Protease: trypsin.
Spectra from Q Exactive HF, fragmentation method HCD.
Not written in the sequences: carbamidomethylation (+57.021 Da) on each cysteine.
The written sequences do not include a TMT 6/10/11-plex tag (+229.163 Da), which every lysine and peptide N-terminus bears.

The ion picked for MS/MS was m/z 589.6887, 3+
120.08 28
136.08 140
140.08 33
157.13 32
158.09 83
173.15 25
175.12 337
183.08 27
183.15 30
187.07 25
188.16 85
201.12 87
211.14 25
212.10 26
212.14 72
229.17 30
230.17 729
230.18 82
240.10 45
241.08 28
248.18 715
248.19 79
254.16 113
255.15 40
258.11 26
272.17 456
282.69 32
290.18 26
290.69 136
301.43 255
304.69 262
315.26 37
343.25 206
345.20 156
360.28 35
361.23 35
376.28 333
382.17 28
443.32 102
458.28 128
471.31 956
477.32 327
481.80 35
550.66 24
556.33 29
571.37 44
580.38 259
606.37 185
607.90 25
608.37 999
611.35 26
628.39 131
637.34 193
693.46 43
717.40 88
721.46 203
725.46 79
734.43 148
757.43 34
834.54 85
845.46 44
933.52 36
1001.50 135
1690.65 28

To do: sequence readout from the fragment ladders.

A precursor at m/z 589.6887 with charge 3+ means a neutral mass of 1766.044 Da.

y series read C-terminus first; origin at water plus a proton (19.018):
y1 376.28: +357.26 = K(+229.16)
y2 477.32: +101.04 = T
y3 606.37: +129.05 = E
y4 734.43: +128.06 = Q
y6 933.52: +199.09 = a gap that could be A + Q
Between the last y ion and the whole peptide (MH+): 833.53 = unidentified residues

b ions: N-terminus first, starting mass one proton (1.007):
b1 343.25: +342.24 = L/I with the terminal +229.16
b2 471.31: +128.06 = Q
b3 608.37: +137.06 = H
b4 721.46: +113.09 = L/I
b5 834.54: +113.08 = L/I

Together the steps give LQHLL[199.09 Da]QETK, with each open stretch written as its mass. L = Leu or Ile.

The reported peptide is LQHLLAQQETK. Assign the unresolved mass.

AQ accounts for the 199.09 gap (calc. 199.096).
Whole peptide: calculated 1766.046 Da, measured 1766.044.

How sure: very strong
Annotation: y(1) = 376.28, y(2) = 477.32, y(3) = 606.37, y(4) = 734.43, y(6) = 933.52, b(1) = 343.25, b(2) = 471.31, b(3) = 608.37, b(3)²⁺ = 304.69, b(4) = 721.46, b(4)²⁺ = 361.23, b(5) = 834.54, y(4)-NH3 = 717.40, y(5)-NH3 = 845.46, a(1) = 315.26, a(2) = 443.32, a(3) = 580.38, a(4) = 693.46, internal QE-H2O = 240.10, internal QE = 258.11, whole tag = 230.17